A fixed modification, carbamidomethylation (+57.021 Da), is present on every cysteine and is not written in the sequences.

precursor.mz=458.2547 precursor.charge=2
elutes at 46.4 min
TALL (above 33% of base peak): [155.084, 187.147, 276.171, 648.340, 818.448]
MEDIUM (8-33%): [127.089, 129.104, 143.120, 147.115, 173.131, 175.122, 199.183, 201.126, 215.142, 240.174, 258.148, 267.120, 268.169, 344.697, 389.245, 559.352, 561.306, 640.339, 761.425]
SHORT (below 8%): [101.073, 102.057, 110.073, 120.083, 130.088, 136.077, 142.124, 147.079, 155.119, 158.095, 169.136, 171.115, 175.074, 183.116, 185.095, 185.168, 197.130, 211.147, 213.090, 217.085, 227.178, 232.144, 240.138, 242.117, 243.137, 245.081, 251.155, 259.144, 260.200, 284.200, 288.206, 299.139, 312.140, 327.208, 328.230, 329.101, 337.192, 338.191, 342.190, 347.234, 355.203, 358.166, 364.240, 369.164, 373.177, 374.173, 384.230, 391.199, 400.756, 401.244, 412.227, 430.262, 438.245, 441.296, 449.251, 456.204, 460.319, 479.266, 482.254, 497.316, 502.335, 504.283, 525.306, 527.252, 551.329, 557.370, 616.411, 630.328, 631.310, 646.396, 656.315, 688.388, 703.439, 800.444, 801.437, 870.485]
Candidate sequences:
#1 PGISGIDTR, probability 99%
Elemental formula: C38H66N12O14
Share of listed intensity explained: 66%
Bond coverage: 8 of 8
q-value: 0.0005
Cleavage: one end was not made by the enzyme
Order not fixed by the main ion series: none
Assigned peaks:
y1: 175.122
y2: 276.171
y3: 391.199
y4: 504.283
y5: 561.306
y6: 648.340
y7: 761.425
y8: 818.448
b2: 155.084
b3: 268.169
b4: 355.203
b5: 412.227
b6: 525.306
b7: 640.339
y1-NH3: 158.095
y2-NH3: 259.144
y3-NH3: 374.173
y6-H2O: 630.328
y6-NH3: 631.310
y8-H2O: 800.444
b4-H2O: 337.192
a2: 127.089
a3: 240.174
a4: 327.208
a5: 384.230
a6: 497.316
p-H2O^2: 449.251
int. GI-CO: 143.120
int. GI: 171.115
int. IS-CO: 173.131
int. IS-H2O: 183.116
int. IS: 201.126
int. DT: 217.085
int. GIS-H2O: 240.138
int. GIS: 258.148
int. SGID: 373.177

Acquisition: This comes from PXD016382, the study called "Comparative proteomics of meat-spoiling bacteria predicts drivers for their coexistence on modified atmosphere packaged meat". Experimental condition: material: bacterial cells; medium: meat simulation medium; time: exponential growth phase. The enzyme used for digestion was trypsin. The instrument was Q Exactive HF-X, and the fragmentation method was HCD.